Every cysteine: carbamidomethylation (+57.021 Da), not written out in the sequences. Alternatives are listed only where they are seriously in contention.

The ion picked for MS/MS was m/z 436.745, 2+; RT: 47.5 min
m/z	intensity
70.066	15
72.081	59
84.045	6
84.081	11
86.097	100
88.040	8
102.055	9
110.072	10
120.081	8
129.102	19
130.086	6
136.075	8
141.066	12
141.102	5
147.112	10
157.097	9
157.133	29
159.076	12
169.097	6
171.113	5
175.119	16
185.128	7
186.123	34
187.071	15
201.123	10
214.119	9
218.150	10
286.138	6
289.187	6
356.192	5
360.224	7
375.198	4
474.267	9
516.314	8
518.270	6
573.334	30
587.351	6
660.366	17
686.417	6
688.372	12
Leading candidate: ADLGGVAAAK
Est. probability: 0.99
Chemical formula: C37H65N11O13
Theoretical neutral mass: 871.4763 Da
Share of listed intensity explained: 58%
Bond coverage: 7 of 9
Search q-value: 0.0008
Measured neutral mass: 871.475 Da
Residues the ladder does not order: A1-D2, G5-V6
Ions assigned: 147.112: y1, 218.150: y2, 289.187: y3, 360.224: y4, 516.314: y6, 573.334: y7, 686.417: y8, 187.071: b2, 129.102: y1-H2O, 130.086: y1-NH3, 201.123: y2-NH3, 159.076: a2, 171.113: internal LG, 214.119: internal GGV, 72.081: immonium V, 84.081: immonium K-NH3, 86.097: immonium L/I, 88.040: immonium D
Another precursor seems to contribute: VGEIVAER/2 at m/z 436.75, with 157.097: b2, 175.119: y1, 286.138: b3, 375.198: y3, 474.267: y4, 587.351: y5

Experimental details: Sampled organism(s): Glycine max. Experimental condition: material: leaf; setting: growth chamber, vermiculite; time: 28 days after planting. For digestion, trypsin was used. Instrument used: Q Exactive HF.